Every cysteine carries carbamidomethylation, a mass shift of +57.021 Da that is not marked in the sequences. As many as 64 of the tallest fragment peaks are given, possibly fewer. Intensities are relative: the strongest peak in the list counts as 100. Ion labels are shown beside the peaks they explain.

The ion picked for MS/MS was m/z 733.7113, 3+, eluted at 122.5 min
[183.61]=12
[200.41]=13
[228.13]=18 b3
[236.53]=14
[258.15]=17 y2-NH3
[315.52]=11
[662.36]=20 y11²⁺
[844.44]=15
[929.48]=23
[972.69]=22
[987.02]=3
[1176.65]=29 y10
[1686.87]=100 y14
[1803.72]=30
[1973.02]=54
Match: AGVDGLFTDFPDKAVMFLQK
Est. probability: 60%
Precursor neutral mass: 2198.112 Da

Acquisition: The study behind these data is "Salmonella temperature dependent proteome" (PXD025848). The biological source of the sample is Salmonella enterica subsp. enterica serovar Typhimurium str. 14028S. Late-log cells lysed in 9.3 M urea; DTT reduction, iodoacetamide alkylation, LysC/trypsin digestion; nano-LC on PepMap C18 (50 cm, 180 min gradient) with Q Exactive Plus, data-dependent MS/MS, label-free quantification. Protease: trypsin.